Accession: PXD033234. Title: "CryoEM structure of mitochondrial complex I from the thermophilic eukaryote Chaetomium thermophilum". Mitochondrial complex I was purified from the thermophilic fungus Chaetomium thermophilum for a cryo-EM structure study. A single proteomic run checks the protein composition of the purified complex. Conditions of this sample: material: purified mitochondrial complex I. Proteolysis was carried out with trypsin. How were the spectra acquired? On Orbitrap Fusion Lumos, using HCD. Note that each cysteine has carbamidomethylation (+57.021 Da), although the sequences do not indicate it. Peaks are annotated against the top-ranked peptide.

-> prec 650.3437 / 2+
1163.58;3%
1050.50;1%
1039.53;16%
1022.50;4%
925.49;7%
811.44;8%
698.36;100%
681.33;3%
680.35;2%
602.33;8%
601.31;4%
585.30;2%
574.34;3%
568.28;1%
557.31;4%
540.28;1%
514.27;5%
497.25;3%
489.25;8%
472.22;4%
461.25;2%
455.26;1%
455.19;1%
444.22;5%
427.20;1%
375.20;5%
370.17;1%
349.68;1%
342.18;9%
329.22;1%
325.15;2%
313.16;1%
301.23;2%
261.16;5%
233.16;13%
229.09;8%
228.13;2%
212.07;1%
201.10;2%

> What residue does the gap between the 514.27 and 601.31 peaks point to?
Difference 87.04, in line with serine (S) (residue mass 87.03).

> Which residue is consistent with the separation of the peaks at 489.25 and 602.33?
With a residue mass of 113.08, leucine or isoleucine (L/I) matches the gap of 113.08.

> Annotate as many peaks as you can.
201.10: internal-NN-CO, 228.13: internal-IN, 229.09: internal-NN, 233.16: a2+, 261.16: b2+, 342.18: internal-INN, 349.68: y6++, 375.20: b3+, 455.26: internal-INNL, 461.25: a4+, 472.22: b4-NH3+, 489.25: b4+, 497.25: y4-NH3+, 514.27: y4+, 574.34: a5+, 585.30: b5-NH3+, 601.31: y5+, 602.33: b5+, 680.35: y6-H2O+, 681.33: y6-NH3+, 698.36: y6+, 811.44: y7+, 925.49: y8+, 1022.50: y9-NH3+, 1039.53: y9+

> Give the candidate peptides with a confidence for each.
1) FINNLPSPNQR [very strong]